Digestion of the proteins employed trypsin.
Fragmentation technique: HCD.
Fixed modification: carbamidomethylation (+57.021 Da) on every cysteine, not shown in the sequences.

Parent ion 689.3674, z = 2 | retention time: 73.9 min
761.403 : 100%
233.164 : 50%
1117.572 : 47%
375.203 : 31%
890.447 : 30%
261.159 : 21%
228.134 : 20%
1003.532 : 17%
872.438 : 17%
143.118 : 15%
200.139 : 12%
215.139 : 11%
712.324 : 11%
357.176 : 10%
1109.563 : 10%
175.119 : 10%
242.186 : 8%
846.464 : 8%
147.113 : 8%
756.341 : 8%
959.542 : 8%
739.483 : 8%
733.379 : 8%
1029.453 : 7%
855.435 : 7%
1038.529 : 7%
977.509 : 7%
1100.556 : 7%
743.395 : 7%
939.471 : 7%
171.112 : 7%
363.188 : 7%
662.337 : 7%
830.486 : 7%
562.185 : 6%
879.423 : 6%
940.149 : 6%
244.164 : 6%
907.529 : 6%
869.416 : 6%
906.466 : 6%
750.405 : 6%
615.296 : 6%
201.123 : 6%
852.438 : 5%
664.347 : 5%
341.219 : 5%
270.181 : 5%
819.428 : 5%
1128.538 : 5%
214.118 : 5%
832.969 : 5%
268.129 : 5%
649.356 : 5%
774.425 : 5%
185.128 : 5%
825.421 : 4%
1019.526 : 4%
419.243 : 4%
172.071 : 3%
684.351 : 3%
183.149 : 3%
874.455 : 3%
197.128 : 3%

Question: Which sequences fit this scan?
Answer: FINLQ[Deamidated]PSTLTDK (very strong)

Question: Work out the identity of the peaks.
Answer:
147.113 → y1
197.128 → int TL-H2O
200.139 → int IN-CO
215.139 → int TL
228.134 → int IN
233.164 → a2
261.159 → b2
341.219 → int INL
357.176 → int NLQ[Deamidated]
363.188 → y3
375.203 → b3
615.296 → int PSTLTD
664.347 → y6
743.395 → y7-H2O
761.403 → y7
872.438 → y8-H2O
890.447 → y8
1003.532 → y9
1100.556 → y10-NH3
1117.572 → y10

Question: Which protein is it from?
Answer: Outer mitochondrial transmembrane helix translocase (ATAD1, Q8NBU5), residues 154 to 165.

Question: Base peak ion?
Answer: m/z 761.403 is assigned as y7, that is, the last 7 residues (PSTLTDK), charge 1+.

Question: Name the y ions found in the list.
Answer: y1, y3, y6, y7, y8, y9 and y10.

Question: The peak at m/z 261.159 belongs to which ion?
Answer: The peak at m/z 261.159 is the ion b2, which here means the first 2 residues (FI), charge 1+.